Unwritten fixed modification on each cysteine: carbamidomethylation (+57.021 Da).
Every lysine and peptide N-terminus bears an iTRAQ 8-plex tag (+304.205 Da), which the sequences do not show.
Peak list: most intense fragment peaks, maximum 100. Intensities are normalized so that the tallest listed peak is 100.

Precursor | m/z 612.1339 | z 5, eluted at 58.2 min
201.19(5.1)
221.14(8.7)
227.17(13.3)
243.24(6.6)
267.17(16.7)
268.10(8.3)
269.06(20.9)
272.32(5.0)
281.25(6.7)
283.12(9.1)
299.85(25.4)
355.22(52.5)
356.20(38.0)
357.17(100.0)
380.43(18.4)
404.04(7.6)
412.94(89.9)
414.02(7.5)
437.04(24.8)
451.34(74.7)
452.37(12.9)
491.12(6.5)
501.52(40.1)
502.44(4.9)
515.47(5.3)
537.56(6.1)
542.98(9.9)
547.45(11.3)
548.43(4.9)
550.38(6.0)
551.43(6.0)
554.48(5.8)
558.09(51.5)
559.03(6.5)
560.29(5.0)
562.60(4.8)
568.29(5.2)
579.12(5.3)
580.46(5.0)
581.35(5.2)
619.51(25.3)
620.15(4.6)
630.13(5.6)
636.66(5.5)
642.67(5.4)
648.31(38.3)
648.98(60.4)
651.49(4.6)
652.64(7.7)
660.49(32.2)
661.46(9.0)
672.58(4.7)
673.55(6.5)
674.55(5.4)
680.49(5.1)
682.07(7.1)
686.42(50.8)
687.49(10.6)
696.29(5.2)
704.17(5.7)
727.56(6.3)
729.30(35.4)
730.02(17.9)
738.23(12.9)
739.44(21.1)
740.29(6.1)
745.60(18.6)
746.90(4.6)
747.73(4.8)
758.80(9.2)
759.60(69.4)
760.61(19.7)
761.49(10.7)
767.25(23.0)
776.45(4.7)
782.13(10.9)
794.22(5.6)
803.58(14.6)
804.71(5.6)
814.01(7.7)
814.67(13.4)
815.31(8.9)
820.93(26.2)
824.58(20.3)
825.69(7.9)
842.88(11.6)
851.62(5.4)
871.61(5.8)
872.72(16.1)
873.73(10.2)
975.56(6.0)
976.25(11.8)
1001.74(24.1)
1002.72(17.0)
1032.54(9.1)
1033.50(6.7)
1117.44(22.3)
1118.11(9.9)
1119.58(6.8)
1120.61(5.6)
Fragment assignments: 299.85 = y2^2 | 412.94 = y4^2 | 437.04 = b5^2 | 451.34 = y1 | 452.37 = y1 M+1 | 501.52 = b6^2 | 547.45 = b2 | 548.43 = b2 M+1 | 558.09 = b7^2 | 580.46 = y2-H2O | 648.31 = y15^3 | 660.49 = b3 | 661.46 = b3 M+1 | 686.42 = y16^3 | 727.56 = y3 | 729.30 = y17^3 | 759.60 = b4 | 760.61 = b4 M+1 | 814.01 = y12^2 | 824.58 = y4 | 825.69 = y4 M+1 | 842.88 = b13^2 | 872.72 = b5 | 873.73 = b5 M+1 | 975.56 = b15^2 | 1001.74 = b6 | 1002.72 = b6 M+1 | 1117.44 = b18^2
Shortlist:
  ELLVIELSDNPGVHEPGEPEFK, 0.99
Elemental formula: C124[13C]14H218N32[15N]2O43
Monoisotopic mass: 3055.6327 Da
Mass error: +0.1 ppm
Intensity explained: 47%
Source protein: Carboxypeptidase E (Cpe, P15087)
Position in protein: 87-108
Stretches of unproven order: E1-L2, S8-N10, P11-V13, H14-E15, P16-E18

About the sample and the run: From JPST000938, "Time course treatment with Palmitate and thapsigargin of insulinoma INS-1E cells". Species of origin: Rattus rattus. Experimental condition: material: INS-1E insulinoma cells; strain: INS-1E. Proteolytic enzyme: trypsin. How were the spectra acquired? On LTQ Orbitrap Velos, using CID. Expect fragment mass errors of up to 0.5 m/z.